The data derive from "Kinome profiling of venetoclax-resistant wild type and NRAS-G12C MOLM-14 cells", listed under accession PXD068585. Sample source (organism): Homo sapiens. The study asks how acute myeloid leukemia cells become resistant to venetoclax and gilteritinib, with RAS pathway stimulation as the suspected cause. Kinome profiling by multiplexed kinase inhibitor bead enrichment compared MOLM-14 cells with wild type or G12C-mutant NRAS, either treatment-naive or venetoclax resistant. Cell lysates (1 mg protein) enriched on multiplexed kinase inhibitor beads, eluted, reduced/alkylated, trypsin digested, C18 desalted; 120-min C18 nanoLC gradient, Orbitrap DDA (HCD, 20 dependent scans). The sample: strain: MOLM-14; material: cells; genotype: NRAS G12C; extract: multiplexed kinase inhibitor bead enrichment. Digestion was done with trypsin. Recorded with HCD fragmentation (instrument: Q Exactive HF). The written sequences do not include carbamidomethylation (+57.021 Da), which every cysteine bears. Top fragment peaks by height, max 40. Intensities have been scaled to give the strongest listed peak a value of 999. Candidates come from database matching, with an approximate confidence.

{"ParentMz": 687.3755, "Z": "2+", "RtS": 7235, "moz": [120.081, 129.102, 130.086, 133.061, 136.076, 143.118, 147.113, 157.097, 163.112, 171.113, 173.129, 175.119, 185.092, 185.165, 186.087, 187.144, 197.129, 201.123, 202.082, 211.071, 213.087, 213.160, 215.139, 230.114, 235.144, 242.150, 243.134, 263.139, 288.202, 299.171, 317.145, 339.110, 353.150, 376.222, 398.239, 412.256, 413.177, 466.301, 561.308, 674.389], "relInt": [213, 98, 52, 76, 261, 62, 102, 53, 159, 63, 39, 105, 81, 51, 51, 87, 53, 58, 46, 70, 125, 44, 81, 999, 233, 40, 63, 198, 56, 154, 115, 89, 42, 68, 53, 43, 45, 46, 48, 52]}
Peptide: YVLGQLVGLNSPN [secure]
Mods: none | Calculated monoisotopic mass: 1372.7351 Da | Precursor mass error: +1.0 ppm | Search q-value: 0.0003 | Protein: Dual specificity protein kinase TTK (TTK, P33981) | Organism: Homo sapiens
Peak identities: 133.061: y1 +N; 230.114: y2 +P; 317.145: y3 +S; 263.139: b2 +YV; 376.222: b3 +L; 561.308: b5 +GQ; 674.389: b6 +L; 213.087: y2-NH3; 413.177: y4-H2O; 235.144: a2; 129.102: internal VG-CO; 143.118: internal LG-CO; 157.097: internal VG; 171.113: internal LG; 185.092: internal SP; 185.165: internal VL-CO; 186.087: internal GQ; 202.082: internal NS; 213.160: internal VL; 242.150: internal QL; 299.171: internal LGQ; 398.239: internal VLGQ; 412.256: internal LGQL; 136.076: imm. Y